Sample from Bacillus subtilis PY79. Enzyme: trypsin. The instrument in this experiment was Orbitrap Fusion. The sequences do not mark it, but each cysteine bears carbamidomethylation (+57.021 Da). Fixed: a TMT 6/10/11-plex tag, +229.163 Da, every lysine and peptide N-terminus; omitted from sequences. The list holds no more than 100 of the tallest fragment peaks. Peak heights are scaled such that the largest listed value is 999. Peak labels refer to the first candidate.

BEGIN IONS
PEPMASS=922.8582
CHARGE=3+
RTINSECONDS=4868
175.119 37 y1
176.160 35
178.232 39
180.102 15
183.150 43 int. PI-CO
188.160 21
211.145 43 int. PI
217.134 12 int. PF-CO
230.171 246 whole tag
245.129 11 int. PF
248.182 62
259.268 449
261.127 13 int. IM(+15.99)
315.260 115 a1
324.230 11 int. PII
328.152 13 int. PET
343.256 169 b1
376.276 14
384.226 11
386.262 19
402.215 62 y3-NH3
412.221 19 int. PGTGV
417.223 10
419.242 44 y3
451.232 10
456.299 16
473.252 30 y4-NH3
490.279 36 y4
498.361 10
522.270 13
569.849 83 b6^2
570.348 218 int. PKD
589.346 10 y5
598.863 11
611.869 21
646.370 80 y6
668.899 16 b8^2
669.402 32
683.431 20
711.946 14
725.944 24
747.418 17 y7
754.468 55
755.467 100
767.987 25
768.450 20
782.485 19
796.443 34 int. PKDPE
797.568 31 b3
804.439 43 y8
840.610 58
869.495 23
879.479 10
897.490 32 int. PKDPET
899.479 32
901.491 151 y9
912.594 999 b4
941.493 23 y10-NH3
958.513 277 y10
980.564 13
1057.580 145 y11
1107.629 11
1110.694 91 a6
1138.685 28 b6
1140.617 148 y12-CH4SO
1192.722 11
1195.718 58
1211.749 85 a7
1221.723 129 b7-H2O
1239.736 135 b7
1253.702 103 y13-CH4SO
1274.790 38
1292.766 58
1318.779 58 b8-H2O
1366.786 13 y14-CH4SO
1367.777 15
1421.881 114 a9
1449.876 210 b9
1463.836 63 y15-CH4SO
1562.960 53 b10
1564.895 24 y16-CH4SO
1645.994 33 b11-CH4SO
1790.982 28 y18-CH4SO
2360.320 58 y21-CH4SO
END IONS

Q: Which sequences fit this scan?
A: LPKDPETPIIM(+15.99)VGPGTGVAPFR [99%]

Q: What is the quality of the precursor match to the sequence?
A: Taking 922.8591 as the calculated m/z, the error equals -1.0 ppm.

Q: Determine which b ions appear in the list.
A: b1, b3, b4, b6, b7, b8, b9 and b10.

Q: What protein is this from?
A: Bifunctional cytochrome P450/NADPH--P450 reductase 1 (cypD, O08394), residues 903 to 924; number of other genes with the same peptide: 1.